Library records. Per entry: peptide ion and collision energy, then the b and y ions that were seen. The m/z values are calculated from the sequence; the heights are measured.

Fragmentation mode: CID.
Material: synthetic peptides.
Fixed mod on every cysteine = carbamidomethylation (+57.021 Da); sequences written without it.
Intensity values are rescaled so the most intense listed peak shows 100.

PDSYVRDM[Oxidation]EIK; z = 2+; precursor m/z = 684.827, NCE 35
<peaks>
578.787|100.0 (y9 2+)
833.379|24.0 (b7)
1109.457|24.0 (b9)
536.275|17.0 (y4)
260.197|12.0 (y2)
1222.541|12.0 (b10)
404.205|10.0 (y6 2+)
555.232|10.0 (b9 2+)
611.774|3.0 (b10 2+)
636.300|3.0 (y10 2+)
651.302|3.0 (y5)
718.352|3.0 (b6)
807.403|3.0 (y6)
213.087|2.0 (b2)
300.119|2.0 (b3)
562.251|2.0 (b5)
906.471|2.0 (y7)
1156.567|2.0 (y9)
417.193|1.0 (b7 2+)
463.182|1.0 (b4)
490.711|1.0 (b8 2+)
980.414|1.0 (b8)
</peaks>

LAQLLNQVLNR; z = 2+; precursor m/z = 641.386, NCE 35
<peaks>
743.416|100.0 (y6)
856.500|60.0 (y7)
402.246|51.0 (y3)
549.325|50.0 (y9 2+)
539.355|43.0 (b5)
993.609|43.0 (b9)
289.162|39.0 (y2)
969.584|37.0 (y8)
501.314|34.0 (y4)
880.525|28.0 (b8)
629.373|26.0 (y5)
313.187|21.0 (b3)
426.271|21.0 (b4)
781.457|15.0 (b7)
1107.652|12.0 (b10)
584.844|8.0 (y10 2+)
653.398|7.0 (b6)
315.190|3.0 (y5 2+)
1097.643|3.0 (y9)
428.754|1.0 (y7 2+)
</peaks>

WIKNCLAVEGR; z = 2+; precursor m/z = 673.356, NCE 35
<peaks>
523.774|100.0 (y9 2+)
918.446|79.0 (y8)
1046.541|41.0 (y9)
443.734|24.0 (b7 2+)
804.403|24.0 (y7)
580.316|18.0 (y10 2+)
531.289|16.0 (y5)
542.309|15.0 (b4)
644.373|15.0 (y6)
428.266|14.0 (b3)
460.251|13.0 (y4)
232.140|12.0 (y2)
361.183|12.0 (y3)
815.423|10.0 (b6)
300.171|9.0 (b2)
985.529|8.0 (b8)
1114.571|7.0 (b9)
886.460|5.0 (b7)
702.339|4.0 (b5)
586.300|3.0 (b10 2+)
408.215|2.0 (b6 2+)
459.727|2.0 (y8 2+)
1159.625|2.0 (y10)
1171.593|2.0 (b10)
493.268|1.0 (b8 2+)
</peaks>

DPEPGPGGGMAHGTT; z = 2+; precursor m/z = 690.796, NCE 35
<peaks>
1039.463|100.0 (y12)
520.235|68.0 (y12 2+)
631.267|31.0 (b14 2+)
342.130|28.0 (b3)
584.756|15.0 (y13 2+)
885.388|11.0 (y10)
471.709|9.0 (y11 2+)
942.410|8.0 (y11)
552.232|7.0 (b12 2+)
580.743|7.0 (b13 2+)
633.283|7.0 (y14 2+)
617.271|6.0 (y6)
443.198|5.0 (y10 2+)
496.204|5.0 (b5)
650.278|5.0 (b7)
674.293|5.0 (y7)
731.314|5.0 (y8)
415.194|4.0 (y4)
966.399|4.0 (b11)
1168.505|4.0 (y13)
213.087|3.0 (b2)
1103.458|3.0 (b12)
439.182|2.0 (b4)
486.231|2.0 (y5)
788.336|2.0 (y9)
895.361|2.0 (b10)
593.257|1.0 (b6)
1160.479|1.0 (b13)
</peaks>

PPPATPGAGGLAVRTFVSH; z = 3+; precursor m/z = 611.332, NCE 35
<peaks>
819.442|100.0 (y17 2+)
795.444|62.1 (b17 2+)
684.873|40.5 (y14 2+)
838.960|40.5 (b18 2+)
867.968|32.4 (y18 2+)
735.397|21.6 (y15 2+)
746.383|16.2 (b9)
770.915|13.5 (y16 2+)
243.109|8.1 (y2)
803.405|8.1 (b10)
916.489|8.1 (b11)
464.250|5.4 (b5)
590.293|5.4 (y5)
621.851|5.4 (b14 2+)
636.346|5.4 (y13 2+)
845.463|5.4 (y7)
195.113|2.7 (b2)
672.375|2.7 (b15 2+)
689.362|2.7 (b8)
</peaks>

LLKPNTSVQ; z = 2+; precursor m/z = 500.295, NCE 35
<peaks>
853.514|100.0 (b8)
645.320|77.0 (y6)
773.415|74.0 (y7)
227.175|22.0 (b2)
147.076|18.0 (y1)
355.270|14.0 (b3)
754.446|14.0 (b7)
246.145|12.0 (y2)
667.414|11.0 (b6)
427.261|5.0 (b8 2+)
333.177|4.0 (y3)
434.225|4.0 (y4)
566.366|3.0 (b5)
886.499|3.0 (y8)
377.727|2.0 (b7 2+)
443.753|2.0 (y8 2+)
387.211|1.0 (y7 2+)
</peaks>

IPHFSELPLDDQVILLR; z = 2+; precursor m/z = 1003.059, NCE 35
<peaks>
897.991|100.0 (y15 2+)
1181.689|46.0 (y10)
824.430|16.0 (b7)
1510.848|13.0 (y13)
946.517|10.0 (y16 2+)
856.525|9.0 (y7)
1294.773|9.0 (y11)
711.346|8.0 (b6)
741.498|7.0 (y6)
1657.916|5.0 (y14)
1149.594|4.0 (b10)
712.411|3.0 (y12 2+)
971.552|3.0 (y8)
1264.621|3.0 (b11)
1423.816|3.0 (y12)
401.287|2.0 (y3)
495.271|2.0 (b4)
348.203|1.0 (b3)
514.371|1.0 (y4)
829.462|1.0 (y14 2+)
1604.832|1.0 (b14)
1794.975|1.0 (y15)
</peaks>

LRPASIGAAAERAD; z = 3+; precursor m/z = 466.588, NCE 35
<peaks>
454.769|100.0 (b10 2+)
419.251|92.0 (b9 2+)
632.300|75.0 (y6)
561.263|73.0 (y5)
490.226|53.0 (y4)
383.732|49.0 (b8 2+)
597.341|37.0 (b12 2+)
519.291|22.0 (b11 2+)
380.683|16.0 (y8 2+)
316.654|14.0 (y6 2+)
361.183|11.0 (y3)
638.398|10.0 (b6)
766.457|10.0 (b8)
352.172|8.0 (y7 2+)
348.214|7.0 (b7 2+)
695.420|6.0 (b7)
205.082|4.0 (y2)
281.135|4.0 (y5 2+)
438.282|3.0 (b4)
564.786|3.0 (y12 2+)
760.358|3.0 (y8)
837.494|3.0 (b9)
134.045|2.0 (y1)
270.192|2.0 (b2)
319.703|2.0 (b6 2+)
525.314|2.0 (b5)
703.337|2.0 (y7)
437.225|1.0 (y9 2+)
</peaks>

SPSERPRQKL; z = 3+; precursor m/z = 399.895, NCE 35
<peaks>
507.296|100.0 (y8 2+)
533.791|43.9 (b9 2+)
555.823|42.4 (y9 2+)
388.255|25.8 (y3)
185.092|12.1 (b2)
463.780|9.1 (y7 2+)
327.664|6.1 (b6 2+)
132.102|3.0 (y1)
</peaks>

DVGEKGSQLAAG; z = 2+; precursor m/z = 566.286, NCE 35
<peaks>
529.262|100.0 (b5)
493.251|44.0 (b10 2+)
985.495|11.0 (b10)
457.733|6.0 (b9 2+)
917.469|6.0 (y10)
459.256|5.0 (y5)
801.374|5.0 (b8)
914.458|5.0 (b9)
546.288|4.0 (y6)
401.167|3.0 (b4)
215.103|2.0 (b2)
331.198|2.0 (y4)
673.315|2.0 (b7)
218.114|1.0 (y3)
508.772|1.0 (y11 2+)
603.310|1.0 (y7)
731.405|1.0 (y8)
</peaks>

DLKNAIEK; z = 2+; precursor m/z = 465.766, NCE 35
<peaks>
408.253|100.0 (y7 2+)
574.320|31.0 (y5)
351.711|26.0 (y6 2+)
702.414|24.0 (y6)
276.155|5.0 (y2)
655.377|5.0 (b6)
784.420|5.0 (b7)
147.113|3.0 (y1)
229.118|3.0 (b2)
460.277|3.0 (y4)
389.239|2.0 (y3)
542.293|2.0 (b5)
</peaks>

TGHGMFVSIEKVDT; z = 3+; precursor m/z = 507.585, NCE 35
<peaks>
701.345|100.0 (b13 2+)
591.298|87.0 (y5)
396.211|60.0 (y7 2+)
730.334|55.0 (b7)
791.415|47.0 (y7)
365.671|41.0 (b7 2+)
409.187|28.0 (b8 2+)
704.383|27.0 (y6)
353.157|25.0 (b4)
643.832|25.0 (b12 2+)
530.250|21.0 (b10 2+)
462.256|20.0 (y4)
465.729|19.0 (b9 2+)
631.266|18.0 (b6)
817.366|18.0 (b8)
445.745|11.0 (y8 2+)
594.298|7.0 (b11 2+)
235.092|5.0 (y2)
484.197|5.0 (b5)
316.136|3.0 (b6 2+)
296.135|2.0 (b3)
613.310|2.0 (y11 2+)
681.840|2.0 (y12 2+)
710.350|2.0 (y13 2+)
334.161|1.0 (y3)
930.450|1.0 (b9)
</peaks>

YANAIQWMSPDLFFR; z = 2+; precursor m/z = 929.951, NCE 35
<peaks>
881.452|100.0 (y7)
794.420|85.0 (y6)
1326.630|63.0 (y10)
1198.571|59.0 (y9)
1012.492|54.0 (y8)
978.450|28.0 (b8)
1065.482|23.0 (b9)
533.272|15.0 (b5)
847.410|15.0 (b7)
469.256|12.0 (y3)
661.330|12.0 (b6)
420.188|11.0 (b4)
848.419|11.0 (y14 2+)
1439.714|10.0 (y11)
582.340|8.0 (y4)
1390.646|8.0 (b12)
1537.714|6.0 (b13)
599.789|5.0 (y9 2+)
322.187|4.0 (y2)
349.151|4.0 (b3)
1684.783|4.0 (b14)
812.901|3.0 (y13 2+)
1277.562|3.0 (b11)
663.819|2.0 (y10 2+)
697.367|2.0 (y5)
720.361|2.0 (y11 2+)
1510.751|2.0 (y12)
506.750|1.0 (y8 2+)
</peaks>